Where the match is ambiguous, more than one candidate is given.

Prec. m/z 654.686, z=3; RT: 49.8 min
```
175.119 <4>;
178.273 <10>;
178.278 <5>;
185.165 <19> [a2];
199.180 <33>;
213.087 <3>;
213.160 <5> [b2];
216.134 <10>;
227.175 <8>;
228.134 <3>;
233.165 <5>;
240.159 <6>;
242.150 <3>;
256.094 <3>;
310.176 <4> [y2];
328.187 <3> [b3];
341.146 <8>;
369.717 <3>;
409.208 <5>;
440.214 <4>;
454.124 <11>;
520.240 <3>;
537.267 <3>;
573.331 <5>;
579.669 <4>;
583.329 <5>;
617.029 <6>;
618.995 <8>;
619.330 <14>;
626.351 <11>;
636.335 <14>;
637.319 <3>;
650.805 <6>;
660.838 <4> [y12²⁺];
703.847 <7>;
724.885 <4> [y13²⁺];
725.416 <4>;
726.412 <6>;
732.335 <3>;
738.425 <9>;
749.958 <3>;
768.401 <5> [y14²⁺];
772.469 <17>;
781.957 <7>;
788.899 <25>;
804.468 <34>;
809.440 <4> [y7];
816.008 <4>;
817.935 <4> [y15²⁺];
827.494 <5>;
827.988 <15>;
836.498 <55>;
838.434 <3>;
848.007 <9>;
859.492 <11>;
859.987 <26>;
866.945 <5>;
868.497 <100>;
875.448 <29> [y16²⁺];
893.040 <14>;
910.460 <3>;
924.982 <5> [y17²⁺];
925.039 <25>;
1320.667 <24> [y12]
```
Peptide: LVDVSKPGEEVEVTGIYK
Posterior probability: 0.90
Modified residues: none
Chemical formula: C88H144N20O30
Calculated mass: 1961.0357 Da
Bond coverage: 8 of 17
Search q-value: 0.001
Taxon: Saccharomyces cerevisiae
Cleavage: one end was not made by the enzyme

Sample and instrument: Sampled organism(s): Saccharomyces cerevisiae. Conditions of this sample: run type: fraction series; material: purified MCM2-7 double hexamer-Sld3/Sld7 protein complex; treatment: BS3 crosslinking; dose: 5 mM BS3; extract: tryptic peptides, size exclusion enriched crosslinked peptides; fraction: SEC fraction 9. The digestion used trypsin. The instrument used was Orbitrap Fusion Lumos.